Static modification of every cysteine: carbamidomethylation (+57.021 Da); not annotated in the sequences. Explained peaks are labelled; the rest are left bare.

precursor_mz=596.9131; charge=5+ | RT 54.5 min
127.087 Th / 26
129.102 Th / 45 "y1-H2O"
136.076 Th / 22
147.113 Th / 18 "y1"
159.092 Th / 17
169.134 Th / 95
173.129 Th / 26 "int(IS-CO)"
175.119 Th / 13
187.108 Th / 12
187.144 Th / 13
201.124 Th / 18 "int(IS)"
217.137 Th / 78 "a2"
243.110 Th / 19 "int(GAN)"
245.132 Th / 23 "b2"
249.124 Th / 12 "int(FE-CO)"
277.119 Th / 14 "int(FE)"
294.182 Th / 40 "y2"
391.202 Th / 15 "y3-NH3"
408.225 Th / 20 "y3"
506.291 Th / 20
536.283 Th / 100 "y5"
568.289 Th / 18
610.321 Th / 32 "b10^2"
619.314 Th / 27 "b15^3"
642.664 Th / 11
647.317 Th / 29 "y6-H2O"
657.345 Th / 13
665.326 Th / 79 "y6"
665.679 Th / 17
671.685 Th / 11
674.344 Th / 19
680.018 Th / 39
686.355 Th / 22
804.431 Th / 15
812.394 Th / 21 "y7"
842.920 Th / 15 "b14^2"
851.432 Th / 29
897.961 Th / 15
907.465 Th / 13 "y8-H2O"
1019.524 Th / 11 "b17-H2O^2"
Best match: LMSFRPIKMDAQEHK[Carbamyl]ISLFEGANFK
Confidence: 35%
Runners-up: none close

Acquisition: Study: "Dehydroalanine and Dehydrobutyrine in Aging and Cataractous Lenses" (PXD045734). The sample derives from Homo sapiens. The sample: material: lens fiber cells; extract: urea-soluble fraction; lens region: inner nucleus. The digest was prepared with trypsin. Data were collected with HCD fragmentation on Q Exactive.